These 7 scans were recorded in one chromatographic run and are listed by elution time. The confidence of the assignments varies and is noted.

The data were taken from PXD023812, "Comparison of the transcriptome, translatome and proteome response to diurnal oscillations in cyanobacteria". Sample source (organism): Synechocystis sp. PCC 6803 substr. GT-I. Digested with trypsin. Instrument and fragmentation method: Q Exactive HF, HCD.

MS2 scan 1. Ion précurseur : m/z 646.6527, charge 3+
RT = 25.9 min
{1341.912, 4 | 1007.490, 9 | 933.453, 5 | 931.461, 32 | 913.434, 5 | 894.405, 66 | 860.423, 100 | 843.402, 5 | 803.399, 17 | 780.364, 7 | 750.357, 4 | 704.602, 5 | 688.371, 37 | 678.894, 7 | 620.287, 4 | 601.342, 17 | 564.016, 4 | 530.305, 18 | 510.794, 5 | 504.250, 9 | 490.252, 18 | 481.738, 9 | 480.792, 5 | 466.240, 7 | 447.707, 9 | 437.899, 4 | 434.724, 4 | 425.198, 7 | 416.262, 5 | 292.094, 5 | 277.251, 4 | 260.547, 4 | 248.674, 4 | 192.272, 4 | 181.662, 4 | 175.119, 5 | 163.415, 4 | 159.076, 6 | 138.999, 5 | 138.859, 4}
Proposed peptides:
1. SAVAHQT(fo)GNLAGDSANQLR [85%]
2. other [15%]
Chemical formula: C78H128N28O30 | Calculated mass: 1936.9351 Da | Precursor neutral mass: 1936.936 Da
Fragment matches:
{1341.912, 4 "unknown" | 1007.490, 9 "b10" | 933.453, 5 "unknown" | 931.461, 32 "y9" | 913.434, 5 "unknown" | 894.405, 66 "b9" | 860.423, 100 "y8" | 843.402, 5 "y8-NH3" | 803.399, 17 "y7" | 780.364, 7 "b8" | 750.357, 4 "unknown" | 704.602, 5 "unknown" | 688.371, 37 "y6" | 678.894, 7 "unknown" | 620.287, 4 "unknown" | 601.342, 17 "y5" | 564.016, 4 "unknown" | 530.305, 18 "y4" | 510.794, 5 "unknown" | 504.250, 9 "b10++" | 490.252, 18 "unknown" | 481.738, 9 "unknown" | 480.792, 5 "unknown" | 466.240, 7 "b5" | 447.707, 9 "b9++" | 437.899, 4 "unknown" | 434.724, 4 "unknown" | 425.198, 7 "unknown" | 416.262, 5 "y3" | 292.094, 5 "unknown" | 277.251, 4 "unknown" | 260.547, 4 "unknown" | 248.674, 4 "unknown" | 192.272, 4 "unknown" | 181.662, 4 "unknown" | 175.119, 5 "y1" | 163.415, 4 "unknown" | 159.076, 6 "b2" | 138.999, 5 "unknown" | 138.859, 4 "unknown"}

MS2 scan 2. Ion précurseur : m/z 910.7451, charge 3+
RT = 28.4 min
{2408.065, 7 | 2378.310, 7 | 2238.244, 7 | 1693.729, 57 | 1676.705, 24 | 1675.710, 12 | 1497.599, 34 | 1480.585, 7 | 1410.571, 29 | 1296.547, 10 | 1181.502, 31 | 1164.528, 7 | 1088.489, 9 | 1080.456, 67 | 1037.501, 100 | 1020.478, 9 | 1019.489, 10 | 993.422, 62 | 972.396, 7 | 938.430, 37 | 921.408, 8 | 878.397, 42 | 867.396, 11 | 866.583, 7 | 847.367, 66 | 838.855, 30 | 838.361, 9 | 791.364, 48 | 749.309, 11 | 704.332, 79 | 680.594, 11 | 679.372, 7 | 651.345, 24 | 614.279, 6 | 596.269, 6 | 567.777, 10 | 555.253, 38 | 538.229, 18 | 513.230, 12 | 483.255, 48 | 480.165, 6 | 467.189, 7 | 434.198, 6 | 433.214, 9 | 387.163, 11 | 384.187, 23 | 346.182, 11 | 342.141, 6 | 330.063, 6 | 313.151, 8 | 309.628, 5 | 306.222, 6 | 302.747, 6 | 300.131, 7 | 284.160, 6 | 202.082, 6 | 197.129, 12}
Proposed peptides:
1. SGGANPAPGSAAVPVSNN(deam)TSN(deam)SSPSSSGNR [65%]
2. SGGANPAPGSAAVPVSN(deam)NTSN(deam)SSPSSSGNR [30%]
Precursor neutral mass: 2729.213 Da
Fragment matches (first sequence):
{2408.065, 7 "unknown" | 2378.310, 7 "unknown" | 2238.244, 7 "unknown" | 1693.729, 57 "y17" | 1676.705, 24 "y17-NH3" | 1675.710, 12 "y17-H2O" | 1497.599, 34 "y15" | 1480.585, 7 "y15-NH3" | 1410.571, 29 "y14" | 1296.547, 10 "unknown" | 1181.502, 31 "y12" | 1164.528, 7 "unknown" | 1088.489, 9 "y23++" | 1080.456, 67 "y11" | 1037.501, 100 "b13" | 1020.478, 9 "b13-NH3" | 1019.489, 10 "b13-H2O" | 993.422, 62 "y10" | 972.396, 7 "unknown" | 938.430, 37 "b12" | 921.408, 8 "b12-NH3" | 878.397, 42 "y9" | 867.396, 11 "b11" | 866.583, 7 "unknown" | 847.367, 66 "y17++" | 838.855, 30 "y17-NH3++" | 838.361, 9 "y17-H2O++" | 791.364, 48 "y8" | 749.309, 11 "y15++" | 704.332, 79 "y7" | 680.594, 11 "unknown" | 679.372, 7 "unknown" | 651.345, 24 "unknown" | 614.279, 6 "internal PVSNN(deam)T" | 596.269, 6 "unknown" | 567.777, 10 "unknown" | 555.253, 38 "b7" | 538.229, 18 "b7-NH3" | 513.230, 12 "internal PVSNN(deam)" | 483.255, 48 "internal PGSAAV" | 480.165, 6 "unknown" | 467.189, 7 "b6-NH3" | 434.198, 6 "unknown" | 433.214, 9 "y4" | 387.163, 11 "b5" | 384.187, 23 "internal PGSAA" | 346.182, 11 "y3" | 342.141, 6 "unknown" | 330.063, 6 "unknown" | 313.151, 8 "internal APGS" | 309.628, 5 "unknown" | 306.222, 6 "unknown" | 302.747, 6 "unknown" | 300.131, 7 "internal GGAN" | 284.160, 6 "internal PVS" | 202.082, 6 "b3" | 197.129, 12 "internal VP"}

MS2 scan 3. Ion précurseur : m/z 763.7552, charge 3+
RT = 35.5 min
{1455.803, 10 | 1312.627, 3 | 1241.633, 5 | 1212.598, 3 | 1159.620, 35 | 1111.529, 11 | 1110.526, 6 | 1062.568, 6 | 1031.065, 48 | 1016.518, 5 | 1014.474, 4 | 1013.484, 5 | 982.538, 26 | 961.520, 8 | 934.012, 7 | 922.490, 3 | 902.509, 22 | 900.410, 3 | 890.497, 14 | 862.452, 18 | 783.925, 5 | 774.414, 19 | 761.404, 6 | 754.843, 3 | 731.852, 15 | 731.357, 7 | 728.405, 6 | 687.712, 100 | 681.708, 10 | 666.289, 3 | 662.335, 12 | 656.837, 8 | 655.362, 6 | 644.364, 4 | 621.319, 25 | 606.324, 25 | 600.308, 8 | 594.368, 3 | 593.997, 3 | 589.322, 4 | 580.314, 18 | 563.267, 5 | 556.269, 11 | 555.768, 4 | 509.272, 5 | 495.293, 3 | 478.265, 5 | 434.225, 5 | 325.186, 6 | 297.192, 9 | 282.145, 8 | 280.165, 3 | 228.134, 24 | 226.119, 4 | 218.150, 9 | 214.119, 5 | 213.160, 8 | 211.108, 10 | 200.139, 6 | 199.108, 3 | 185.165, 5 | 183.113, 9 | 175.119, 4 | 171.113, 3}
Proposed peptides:
1. LNPPSPVQPAKPTVTVVESEAK at M+1 [99%]
Chemical formula: C102H170N26O33 | Calculated mass: 2287.2424 Da | Precursor neutral mass: 2288.244 Da (M+1 peak)
Fragment matches:
{1455.803, 10 "y14" | 1312.627, 3 "unknown" | 1241.633, 5 "unknown" | 1212.598, 3 "unknown" | 1159.620, 35 "y11" | 1111.529, 11 "unknown" | 1110.526, 6 "unknown" | 1062.568, 6 "y10" | 1031.065, 48 "y20++" | 1016.518, 5 "unknown" | 1014.474, 4 "unknown" | 1013.484, 5 "unknown" | 982.538, 26 "y19++" | 961.520, 8 "y9" | 934.012, 7 "y18++" | 922.490, 3 "unknown" | 902.509, 22 "unknown" | 900.410, 3 "unknown" | 890.497, 14 "y17++" | 862.452, 18 "y8" | 783.925, 5 "y15-NH3++" | 774.414, 19 "unknown" | 761.404, 6 "y7" | 754.843, 3 "unknown" | 731.852, 15 "unknown" | 731.357, 7 "unknown" | 728.405, 6 "y14++" | 687.712, 100 "y20+++" | 681.708, 10 "unknown" | 666.289, 3 "unknown" | 662.335, 12 "y6" | 656.837, 8 "unknown" | 655.362, 6 "b13-H2O++" | 644.364, 4 "y12++" | 621.319, 25 "unknown" | 606.324, 25 "b6" | 600.308, 8 "unknown" | 594.368, 3 "unknown" | 593.997, 3 "unknown" | 589.322, 4 "unknown" | 580.314, 18 "y11++" | 563.267, 5 "y5" | 556.269, 11 "unknown" | 555.768, 4 "unknown" | 509.272, 5 "b5" | 495.293, 3 "internal PAKPT" | 478.265, 5 "internal PPSPV" | 434.225, 5 "y4" | 325.186, 6 "b3" | 297.192, 9 "a3" | 282.145, 8 "internal PPS" | 280.165, 3 "unknown" | 228.134, 24 "b2" | 226.119, 4 "internal QP" | 218.150, 9 "y2" | 214.119, 5 "unknown" | 213.160, 8 "unknown" | 211.108, 10 "b2-NH3" | 200.139, 6 "a2" | 199.108, 3 "internal PT" | 185.165, 5 "unknown" | 183.113, 9 "unknown" | 175.119, 4 "unknown" | 171.113, 3 "internal PT-CO"}

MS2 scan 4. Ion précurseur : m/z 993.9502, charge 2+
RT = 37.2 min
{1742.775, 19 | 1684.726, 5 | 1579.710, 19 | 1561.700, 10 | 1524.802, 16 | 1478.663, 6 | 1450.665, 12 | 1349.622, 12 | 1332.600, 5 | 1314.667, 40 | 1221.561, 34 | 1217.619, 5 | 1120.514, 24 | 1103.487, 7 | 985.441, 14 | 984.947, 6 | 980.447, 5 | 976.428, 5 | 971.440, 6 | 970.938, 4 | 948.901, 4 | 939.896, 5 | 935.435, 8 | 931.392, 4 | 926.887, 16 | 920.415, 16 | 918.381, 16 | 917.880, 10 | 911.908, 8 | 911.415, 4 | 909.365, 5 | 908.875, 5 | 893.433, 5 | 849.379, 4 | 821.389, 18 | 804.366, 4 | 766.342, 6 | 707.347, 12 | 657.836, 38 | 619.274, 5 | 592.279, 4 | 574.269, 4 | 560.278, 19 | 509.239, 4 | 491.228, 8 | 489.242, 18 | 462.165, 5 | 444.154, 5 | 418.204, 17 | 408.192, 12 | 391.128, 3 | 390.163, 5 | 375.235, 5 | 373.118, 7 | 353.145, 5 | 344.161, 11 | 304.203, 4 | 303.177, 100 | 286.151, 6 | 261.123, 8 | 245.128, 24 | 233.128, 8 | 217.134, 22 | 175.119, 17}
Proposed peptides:
1. FPYTT(fo)QTQGNNFAADQR [90%]
Chemical formula: C86H123N25O30 | Calculated mass: 1985.8868 Da | Precursor neutral mass: 1985.886 Da
Fragment matches:
{1742.775, 19 "y15" | 1684.726, 5 "b15" | 1579.710, 19 "y14" | 1561.700, 10 "y14-H2O" | 1524.802, 16 "unknown" | 1478.663, 6 "y13" | 1450.665, 12 "unknown" | 1349.622, 12 "y12" | 1332.600, 5 "y12-NH3" | 1314.667, 40 "unknown" | 1221.561, 34 "y11" | 1217.619, 5 "unknown" | 1120.514, 24 "y10" | 1103.487, 7 "y10-NH3" | 985.441, 14 "prec-NH3++" | 984.947, 6 "prec-H2O++" | 980.447, 5 "unknown" | 976.428, 5 "unknown" | 971.440, 6 "unknown" | 970.938, 4 "unknown" | 948.901, 4 "unknown" | 939.896, 5 "unknown" | 935.435, 8 "y8" | 931.392, 4 "unknown" | 926.887, 16 "unknown" | 920.415, 16 "y16++" | 918.381, 16 "unknown" | 917.880, 10 "unknown" | 911.908, 8 "y16-NH3++" | 911.415, 4 "y16-H2O++" | 909.365, 5 "unknown" | 908.875, 5 "unknown" | 893.433, 5 "unknown" | 849.379, 4 "b7-H2O" | 821.389, 18 "y7" | 804.366, 4 "y7-NH3" | 766.342, 6 "b6" | 707.347, 12 "y6" | 657.836, 38 "unknown" | 619.274, 5 "internal PYTT(fo)Q" | 592.279, 4 "unknown" | 574.269, 4 "unknown" | 560.278, 19 "y5" | 509.239, 4 "b4" | 491.228, 8 "b4-H2O" | 489.242, 18 "y4" | 462.165, 5 "unknown" | 444.154, 5 "unknown" | 418.204, 17 "y3" | 408.192, 12 "b3" | 391.128, 3 "unknown" | 390.163, 5 "unknown" | 375.235, 5 "unknown" | 373.118, 7 "unknown" | 353.145, 5 "unknown" | 344.161, 11 "unknown" | 304.203, 4 "unknown" | 303.177, 100 "y2" | 286.151, 6 "y2-NH3" | 261.123, 8 "internal PY" | 245.128, 24 "b2" | 233.128, 8 "internal PY-CO" | 217.134, 22 "a2" | 175.119, 17 "y1"}

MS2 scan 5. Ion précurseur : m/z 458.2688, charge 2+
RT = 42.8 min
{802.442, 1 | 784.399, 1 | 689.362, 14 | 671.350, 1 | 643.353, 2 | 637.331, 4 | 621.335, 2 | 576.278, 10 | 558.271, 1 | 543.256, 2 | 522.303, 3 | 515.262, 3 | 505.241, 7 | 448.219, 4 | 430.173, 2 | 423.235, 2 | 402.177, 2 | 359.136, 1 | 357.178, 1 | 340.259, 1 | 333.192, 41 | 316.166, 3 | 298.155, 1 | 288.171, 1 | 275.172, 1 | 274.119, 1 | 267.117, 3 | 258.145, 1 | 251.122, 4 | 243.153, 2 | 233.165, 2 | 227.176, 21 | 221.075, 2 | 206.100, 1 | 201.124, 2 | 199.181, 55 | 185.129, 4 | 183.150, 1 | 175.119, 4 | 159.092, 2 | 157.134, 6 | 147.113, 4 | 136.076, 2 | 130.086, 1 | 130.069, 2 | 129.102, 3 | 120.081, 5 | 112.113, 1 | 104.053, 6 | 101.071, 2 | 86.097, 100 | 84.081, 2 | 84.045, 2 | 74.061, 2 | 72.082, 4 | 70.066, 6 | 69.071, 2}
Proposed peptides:
1. IIIAGN(deam)WK [99%]
Chemical formula: C44H70N10O11 | Calculated mass: 914.5226 Da | Precursor neutral mass: 914.523 Da
Fragment matches:
{802.442, 1 "y7" | 784.399, 1 "unknown" | 689.362, 14 "y6" | 671.350, 1 "unknown" | 643.353, 2 "unknown" | 637.331, 4 "unknown" | 621.335, 2 "unknown" | 576.278, 10 "y5" | 558.271, 1 "unknown" | 543.256, 2 "unknown" | 522.303, 3 "unknown" | 515.262, 3 "unknown" | 505.241, 7 "y4" | 448.219, 4 "y3" | 430.173, 2 "internal AGN(deam)W" | 423.235, 2 "unknown" | 402.177, 2 "unknown" | 359.136, 1 "internal GN(deam)W" | 357.178, 1 "internal IAGN(deam)" | 340.259, 1 "b3" | 333.192, 41 "y2" | 316.166, 3 "y2-NH3" | 298.155, 1 "unknown" | 288.171, 1 "unknown" | 275.172, 1 "unknown" | 274.119, 1 "unknown" | 267.117, 3 "unknown" | 258.145, 1 "unknown" | 251.122, 4 "unknown" | 243.153, 2 "unknown" | 233.165, 2 "unknown" | 227.176, 21 "b2" | 221.075, 2 "unknown" | 206.100, 1 "unknown" | 201.124, 2 "unknown" | 199.181, 55 "a2" | 185.129, 4 "internal IA" | 183.150, 1 "unknown" | 175.119, 4 "unknown" | 159.092, 2 "imm W" | 157.134, 6 "internal IA-CO" | 147.113, 4 "y1" | 136.076, 2 "unknown" | 130.086, 1 "y1-NH3" | 130.069, 2 "unknown" | 129.102, 3 "y1-H2O" | 120.081, 5 "unknown" | 112.113, 1 "unknown" | 104.053, 6 "unknown" | 101.071, 2 "unknown" | 86.097, 100 "imm L/I" | 84.081, 2 "imm K-NH3" | 84.045, 2 "unknown" | 74.061, 2 "unknown" | 72.082, 4 "unknown" | 70.066, 6 "unknown" | 69.071, 2 "unknown"}

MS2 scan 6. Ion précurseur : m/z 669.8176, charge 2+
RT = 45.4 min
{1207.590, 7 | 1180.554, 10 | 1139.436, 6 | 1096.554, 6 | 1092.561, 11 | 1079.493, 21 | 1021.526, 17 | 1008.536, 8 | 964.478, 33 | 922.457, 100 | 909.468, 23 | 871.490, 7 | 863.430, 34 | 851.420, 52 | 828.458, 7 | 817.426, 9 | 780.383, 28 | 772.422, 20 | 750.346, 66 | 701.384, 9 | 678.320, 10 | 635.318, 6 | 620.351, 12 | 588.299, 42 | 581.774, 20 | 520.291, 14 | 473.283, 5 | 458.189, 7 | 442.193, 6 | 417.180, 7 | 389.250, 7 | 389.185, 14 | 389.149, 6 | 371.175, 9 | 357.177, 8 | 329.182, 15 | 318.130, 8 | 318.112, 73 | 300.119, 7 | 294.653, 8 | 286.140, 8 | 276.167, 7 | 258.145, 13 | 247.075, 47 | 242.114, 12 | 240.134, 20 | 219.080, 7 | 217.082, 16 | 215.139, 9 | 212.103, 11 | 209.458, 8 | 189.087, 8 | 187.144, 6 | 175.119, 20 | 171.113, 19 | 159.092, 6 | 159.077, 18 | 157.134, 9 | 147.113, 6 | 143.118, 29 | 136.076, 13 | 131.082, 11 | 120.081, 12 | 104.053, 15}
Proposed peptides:
1. MN(deam)AVAAC(cam)FNALR [99%]
Chemical formula: C56H91N17O17S2 | Calculated mass: 1337.6220 Da | Precursor neutral mass: 1337.621 Da
Fragment matches:
{1207.590, 7 "y11" | 1180.554, 10 "unknown" | 1139.436, 6 "unknown" | 1096.554, 6 "unknown" | 1092.561, 11 "y10" | 1079.493, 21 "unknown" | 1021.526, 17 "y9" | 1008.536, 8 "unknown" | 964.478, 33 "unknown" | 922.457, 100 "y8" | 909.468, 23 "unknown" | 871.490, 7 "unknown" | 863.430, 34 "unknown" | 851.420, 52 "y7" | 828.458, 7 "unknown" | 817.426, 9 "unknown" | 780.383, 28 "y6" | 772.422, 20 "unknown" | 750.346, 66 "unknown" | 701.384, 9 "unknown" | 678.320, 10 "unknown" | 635.318, 6 "unknown" | 620.351, 12 "y5" | 588.299, 42 "unknown" | 581.774, 20 "unknown" | 520.291, 14 "unknown" | 473.283, 5 "y4" | 458.189, 7 "unknown" | 442.193, 6 "unknown" | 417.180, 7 "b4" | 389.250, 7 "unknown" | 389.185, 14 "a4" | 389.149, 6 "unknown" | 371.175, 9 "unknown" | 357.177, 8 "internal N(deam)AVA" | 329.182, 15 "unknown" | 318.130, 8 "unknown" | 318.112, 73 "b3" | 300.119, 7 "unknown" | 294.653, 8 "unknown" | 286.140, 8 "internal N(deam)AV" | 276.167, 7 "unknown" | 258.145, 13 "unknown" | 247.075, 47 "b2" | 242.114, 12 "unknown" | 240.134, 20 "unknown" | 219.080, 7 "a2" | 217.082, 16 "unknown" | 215.139, 9 "unknown" | 212.103, 11 "unknown" | 209.458, 8 "unknown" | 189.087, 8 "unknown" | 187.144, 6 "unknown" | 175.119, 20 "y1" | 171.113, 19 "unknown" | 159.092, 6 "unknown" | 159.077, 18 "unknown" | 157.134, 9 "unknown" | 147.113, 6 "unknown" | 143.118, 29 "unknown" | 136.076, 13 "unknown" | 131.082, 11 "unknown" | 120.081, 12 "imm F" | 104.053, 15 "imm M"}

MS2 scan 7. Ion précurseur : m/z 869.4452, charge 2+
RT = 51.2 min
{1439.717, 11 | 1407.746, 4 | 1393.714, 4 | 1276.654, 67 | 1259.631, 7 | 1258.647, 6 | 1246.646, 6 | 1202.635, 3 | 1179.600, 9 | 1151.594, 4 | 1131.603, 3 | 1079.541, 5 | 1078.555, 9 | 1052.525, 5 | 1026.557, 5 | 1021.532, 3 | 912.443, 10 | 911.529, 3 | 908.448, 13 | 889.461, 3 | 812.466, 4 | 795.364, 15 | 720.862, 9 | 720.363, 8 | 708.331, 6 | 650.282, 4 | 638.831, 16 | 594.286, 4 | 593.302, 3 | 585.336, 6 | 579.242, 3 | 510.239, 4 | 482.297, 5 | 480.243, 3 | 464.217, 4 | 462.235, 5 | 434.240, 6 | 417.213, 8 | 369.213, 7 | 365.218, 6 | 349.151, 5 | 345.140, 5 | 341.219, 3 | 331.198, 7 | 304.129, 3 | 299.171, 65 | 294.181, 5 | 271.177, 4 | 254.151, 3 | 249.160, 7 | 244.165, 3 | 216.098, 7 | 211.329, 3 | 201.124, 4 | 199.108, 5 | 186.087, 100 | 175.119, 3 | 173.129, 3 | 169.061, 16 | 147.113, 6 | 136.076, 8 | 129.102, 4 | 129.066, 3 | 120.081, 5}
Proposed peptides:
1. GQIYPTGLLSNNN(deam)AFK [65%]
2. GQIYPTGLLSNN(deam)NAFK [20%]
3. GQIYPTGLLSN(deam)NNAFK [15%]
Precursor neutral mass: 1736.876 Da
Fragment matches (first sequence):
{1439.717, 11 "y13" | 1407.746, 4 "unknown" | 1393.714, 4 "unknown" | 1276.654, 67 "y12" | 1259.631, 7 "y12-NH3" | 1258.647, 6 "b12" | 1246.646, 6 "unknown" | 1202.635, 3 "unknown" | 1179.600, 9 "y11" | 1151.594, 4 "unknown" | 1131.603, 3 "unknown" | 1079.541, 5 "unknown" | 1078.555, 9 "y10" | 1052.525, 5 "unknown" | 1026.557, 5 "unknown" | 1021.532, 3 "y9" | 912.443, 10 "unknown" | 911.529, 3 "unknown" | 908.448, 13 "y8" | 889.461, 3 "unknown" | 812.466, 4 "unknown" | 795.364, 15 "y7" | 720.862, 9 "y13++ isotope" | 720.363, 8 "y13++" | 708.331, 6 "y6" | 650.282, 4 "unknown" | 638.831, 16 "y12++" | 594.286, 4 "y5" | 593.302, 3 "unknown" | 585.336, 6 "unknown" | 579.242, 3 "unknown" | 510.239, 4 "unknown" | 482.297, 5 "internal PTGLL" | 480.243, 3 "y4" | 464.217, 4 "unknown" | 462.235, 5 "b4" | 434.240, 6 "a4" | 417.213, 8 "unknown" | 369.213, 7 "internal PTGL" | 365.218, 6 "y3" | 349.151, 5 "unknown" | 345.140, 5 "unknown" | 341.219, 3 "unknown" | 331.198, 7 "unknown" | 304.129, 3 "unknown" | 299.171, 65 "b3" | 294.181, 5 "y2" | 271.177, 4 "a3" | 254.151, 3 "unknown" | 249.160, 7 "unknown" | 244.165, 3 "unknown" | 216.098, 7 "unknown" | 211.329, 3 "unknown" | 201.124, 4 "internal LS" | 199.108, 5 "internal PT" | 186.087, 100 "b2" | 175.119, 3 "unknown" | 173.129, 3 "internal LS-CO" | 169.061, 16 "b2-NH3" | 147.113, 6 "y1" | 136.076, 8 "imm Y" | 129.102, 4 "y1-H2O" | 129.066, 3 "unknown" | 120.081, 5 "imm F"}